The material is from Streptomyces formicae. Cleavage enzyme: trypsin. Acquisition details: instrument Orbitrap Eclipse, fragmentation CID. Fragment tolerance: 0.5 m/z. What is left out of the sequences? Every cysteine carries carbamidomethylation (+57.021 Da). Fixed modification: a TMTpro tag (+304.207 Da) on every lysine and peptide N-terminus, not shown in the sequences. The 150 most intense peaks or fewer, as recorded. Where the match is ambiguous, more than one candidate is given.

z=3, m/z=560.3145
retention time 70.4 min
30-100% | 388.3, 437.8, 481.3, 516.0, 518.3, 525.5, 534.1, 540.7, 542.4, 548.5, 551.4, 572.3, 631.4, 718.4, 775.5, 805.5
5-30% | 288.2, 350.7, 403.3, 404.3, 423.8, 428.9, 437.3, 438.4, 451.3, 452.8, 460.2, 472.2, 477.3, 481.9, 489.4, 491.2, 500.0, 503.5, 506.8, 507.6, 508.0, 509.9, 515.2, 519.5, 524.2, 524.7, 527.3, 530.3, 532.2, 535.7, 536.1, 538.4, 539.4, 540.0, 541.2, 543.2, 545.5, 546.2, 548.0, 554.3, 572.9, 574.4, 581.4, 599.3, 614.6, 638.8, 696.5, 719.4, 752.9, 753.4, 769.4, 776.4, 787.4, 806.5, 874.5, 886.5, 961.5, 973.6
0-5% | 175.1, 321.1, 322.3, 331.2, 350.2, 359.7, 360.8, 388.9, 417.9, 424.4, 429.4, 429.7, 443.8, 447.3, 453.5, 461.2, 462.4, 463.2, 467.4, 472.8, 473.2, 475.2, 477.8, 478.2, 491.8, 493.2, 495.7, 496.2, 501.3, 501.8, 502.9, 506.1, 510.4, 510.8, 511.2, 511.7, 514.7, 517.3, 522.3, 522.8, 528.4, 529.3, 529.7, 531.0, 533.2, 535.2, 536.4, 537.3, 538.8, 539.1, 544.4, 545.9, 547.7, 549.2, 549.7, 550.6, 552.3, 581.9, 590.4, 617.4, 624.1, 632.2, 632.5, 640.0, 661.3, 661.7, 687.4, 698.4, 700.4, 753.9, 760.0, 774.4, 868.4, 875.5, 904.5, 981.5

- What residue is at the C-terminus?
  Arginine, R.

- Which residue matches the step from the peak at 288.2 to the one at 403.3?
  The spacing of 115.1 matches aspartate (D), whose residue mass is 115.0.

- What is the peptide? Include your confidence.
  * VVASGGVSSLDDLR - firm, 99%

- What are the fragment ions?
  288.2 y2
403.3 y3
437.8 b7++
481.3 y9++ or b8++
503.5 b2
509.9 y10++
516.0 b9-H2O++
518.3 y4
524.7 b9++
572.3 b10-H2O++
574.4 b3
581.4 b10++
631.4 y5
718.4 y6
719.4 y6 isotope
752.9 b13++
775.5 b6
776.4 b6 isotope
805.5 y7
806.5 y7 isotope
874.5 b7
875.5 b7 isotope
904.5 y8

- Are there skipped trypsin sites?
  No.

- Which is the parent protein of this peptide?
  Phosphoribosyl isomerase A (priA, A0ABY3WVL3), residues 194 to 207.

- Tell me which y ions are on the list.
  y2, y3, y4, y5, y6, y7, y8 and y10.

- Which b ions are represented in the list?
  b2, b3, b6, b7, b9, b10 and b13.